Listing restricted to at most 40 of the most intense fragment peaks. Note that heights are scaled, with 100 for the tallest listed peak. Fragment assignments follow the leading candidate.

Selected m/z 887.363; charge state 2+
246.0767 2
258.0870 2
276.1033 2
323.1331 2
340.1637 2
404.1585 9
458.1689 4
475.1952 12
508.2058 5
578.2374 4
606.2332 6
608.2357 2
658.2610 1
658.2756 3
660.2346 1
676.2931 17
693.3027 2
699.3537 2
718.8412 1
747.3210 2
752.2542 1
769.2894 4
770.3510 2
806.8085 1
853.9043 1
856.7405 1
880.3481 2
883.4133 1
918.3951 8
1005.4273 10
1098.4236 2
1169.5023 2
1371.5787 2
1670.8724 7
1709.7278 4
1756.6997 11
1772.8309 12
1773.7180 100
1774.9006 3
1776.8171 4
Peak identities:
258.09 → b(2)-H2O
276.10 → b(2)
404.16 → b(3)
458.17 → b(4)-NH3
475.20 → b(4)
508.21 → y(4)
578.24 → a(5)
606.23 → b(5)
658.28 → y(6)-H2O
676.29 → y(6)
747.32 → y(7)
769.29 → b(6)
918.40 → y(9)
1005.43 → y(10)
1098.42 → b(10)
1773.72 → p
Best hit: M(+15.99)QQAMYSGNAPADMDK
Reliability: 99%
Alternative assignments: -
Mods: oxidation on M1
Elemental formula: C71H112N20O27S3
Backbone bonds with an ion: 9 of 15
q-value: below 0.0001
From protein: Trigger factor (tig, B2UQZ3)
Protein positions: 327-342
Measured neutral mass: 1772.711 Da

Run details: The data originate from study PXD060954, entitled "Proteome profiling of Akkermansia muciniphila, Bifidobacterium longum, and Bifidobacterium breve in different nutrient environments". Species: Akkermansia muciniphila ATCC BAA-835. Sample conditions: strain: ATCC BAA-835; treatment: monoculture; medium: BHI base medium; material: cell pellet; time: 24 h. The proteins had been digested by trypsin. MS/MS acquired on timsTOF Pro.